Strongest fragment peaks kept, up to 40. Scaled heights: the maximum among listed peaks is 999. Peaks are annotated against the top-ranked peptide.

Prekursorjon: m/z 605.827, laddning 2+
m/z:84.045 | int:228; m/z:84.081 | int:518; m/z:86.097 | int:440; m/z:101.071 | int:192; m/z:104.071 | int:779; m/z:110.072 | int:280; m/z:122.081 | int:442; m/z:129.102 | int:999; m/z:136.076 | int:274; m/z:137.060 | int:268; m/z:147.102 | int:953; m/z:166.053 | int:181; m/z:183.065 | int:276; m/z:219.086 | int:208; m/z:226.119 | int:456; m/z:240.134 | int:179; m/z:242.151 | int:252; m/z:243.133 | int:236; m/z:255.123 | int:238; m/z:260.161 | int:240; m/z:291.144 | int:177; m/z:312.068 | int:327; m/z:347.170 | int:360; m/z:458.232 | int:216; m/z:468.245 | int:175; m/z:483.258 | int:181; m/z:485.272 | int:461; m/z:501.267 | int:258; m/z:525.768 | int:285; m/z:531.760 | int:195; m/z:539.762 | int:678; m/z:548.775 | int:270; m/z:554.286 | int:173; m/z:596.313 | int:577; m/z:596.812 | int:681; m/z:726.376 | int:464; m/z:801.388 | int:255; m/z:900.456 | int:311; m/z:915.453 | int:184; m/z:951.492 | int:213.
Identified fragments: 260.161 y(2); 485.272 y(4); 501.267 b(4); 726.376 b(6); 951.492 b(8); 242.151 y(2)-H2O; 243.133 y(2)-NH3; 468.245 y(4)-NH3; 240.134 b(2)-H2O; 483.258 b(4)-H2O; 531.760 b(9)-NH3^2+; 84.045 imm. E-H2O; 84.081 imm. K-NH3; 86.097 imm. L/I; 101.071 imm. Q
Assignment: KEKDPQPQQL (90%)
PTMs: none; Formula: C52H87N15O18; Calculated monoisotopic mass: 1209.6354 Da; Share of listed intensity explained: 30%; Bond coverage: 3 of 9; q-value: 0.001; Protein: PML-RARA-regulated adapter molecule 1 (PRAM1, Q96QH2); Location: 546-555; Species: Homo sapiens; Residues the ladder does not order: K1-D4, P5-Q6, P7-Q8, Q9-L10

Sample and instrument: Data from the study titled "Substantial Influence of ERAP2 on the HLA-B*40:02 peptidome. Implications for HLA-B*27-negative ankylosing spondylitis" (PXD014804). Organism: Homo sapiens. Experimental condition: strain: HMy2.C1R transfected with HLA-B*40:02; material: B lymphoblastoid cells; extract: HLA class I-bound peptides (W6/32 immunoaffinity, acid elution). The peptides were analyzed without enzymatic digestion. Fragmentation was carried out by HCD, with Q Exactive as the instrument.